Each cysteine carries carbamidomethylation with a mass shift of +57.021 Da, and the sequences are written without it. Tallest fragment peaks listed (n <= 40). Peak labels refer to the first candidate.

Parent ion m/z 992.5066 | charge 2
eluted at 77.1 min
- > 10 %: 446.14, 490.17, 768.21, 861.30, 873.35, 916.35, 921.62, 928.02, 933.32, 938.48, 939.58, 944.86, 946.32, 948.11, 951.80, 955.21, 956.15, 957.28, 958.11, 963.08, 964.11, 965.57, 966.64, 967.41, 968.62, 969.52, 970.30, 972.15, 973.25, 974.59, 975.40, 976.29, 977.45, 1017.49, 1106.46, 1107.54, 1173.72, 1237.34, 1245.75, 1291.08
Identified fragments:
m/z 446.14: y4
m/z 1106.46: y10
m/z 965.57: b9
m/z 861.30: b8-NH3
m/z 1107.54: y10 M+1
Proposed sequence: LGTESYNLSFAELLSPSR, 45% or QETISLSFAEAEYRALR, 10%
Precursor neutral mass: 1982.999 Da

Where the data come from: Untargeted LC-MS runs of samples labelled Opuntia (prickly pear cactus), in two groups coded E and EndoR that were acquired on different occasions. enzyme=trypsin. Dissociation method: CID. Fragments were measured at unit resolution, so match them within 0.5 m/z.